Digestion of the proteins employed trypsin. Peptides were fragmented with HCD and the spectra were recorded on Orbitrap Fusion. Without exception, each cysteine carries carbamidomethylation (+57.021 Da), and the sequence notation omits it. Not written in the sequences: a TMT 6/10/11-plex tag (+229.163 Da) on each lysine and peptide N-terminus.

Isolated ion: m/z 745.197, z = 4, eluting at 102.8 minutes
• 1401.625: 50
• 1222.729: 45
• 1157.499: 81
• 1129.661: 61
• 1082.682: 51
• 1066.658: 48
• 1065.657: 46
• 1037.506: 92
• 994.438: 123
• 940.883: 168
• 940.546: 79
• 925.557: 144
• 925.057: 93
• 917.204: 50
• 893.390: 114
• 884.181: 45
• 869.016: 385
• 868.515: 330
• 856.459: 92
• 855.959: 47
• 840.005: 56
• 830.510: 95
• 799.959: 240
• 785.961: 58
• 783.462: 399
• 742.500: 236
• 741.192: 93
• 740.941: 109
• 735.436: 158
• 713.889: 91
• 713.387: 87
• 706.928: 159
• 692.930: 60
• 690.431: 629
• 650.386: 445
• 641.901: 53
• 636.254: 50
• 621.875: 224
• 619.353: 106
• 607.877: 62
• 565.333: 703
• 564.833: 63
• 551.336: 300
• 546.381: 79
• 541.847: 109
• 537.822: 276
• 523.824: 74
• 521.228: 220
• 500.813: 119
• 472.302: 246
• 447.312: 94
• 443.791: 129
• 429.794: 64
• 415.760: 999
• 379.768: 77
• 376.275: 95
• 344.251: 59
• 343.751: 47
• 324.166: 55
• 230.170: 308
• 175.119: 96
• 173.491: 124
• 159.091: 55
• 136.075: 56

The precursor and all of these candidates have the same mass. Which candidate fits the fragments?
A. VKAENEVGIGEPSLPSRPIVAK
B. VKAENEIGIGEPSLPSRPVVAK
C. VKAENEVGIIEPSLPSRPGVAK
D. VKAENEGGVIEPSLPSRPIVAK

Best fit: B

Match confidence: 0.99
Peaks accounted for: 230.17 tag ion, 343.75 b2++, 376.28 y1, 443.79 b4++, 447.31 y2, 500.81 b5++, 541.85 y8++, 546.38 y3, 565.33 b6++, 621.88 b7++, 641.90 y10++, 650.39 b8++, 690.43 y11++, 706.93 b9++, 735.44 b10++, 740.94 precursor-NH3++++, 741.19 precursor-NH3++++ isotope, 742.50 y5, 783.46 y13++, 799.96 b11++, 840.01 y14++, 868.52 y15++, 869.02 y15++ isotope, 925.06 y16++, 925.56 y16++ isotope, 1065.66 y8-NH3, 1066.66 y8-NH3 isotope, 1082.68 y8, 1129.66 b6
Another precursor seems to contribute: KGADIMYTGTVDCWR (3+), giving 175.12 y1, 521.23 y3, 636.25 y4, 830.51 b4, 893.39 y7, 994.44 y8, 1157.50 y9, 1401.63 y11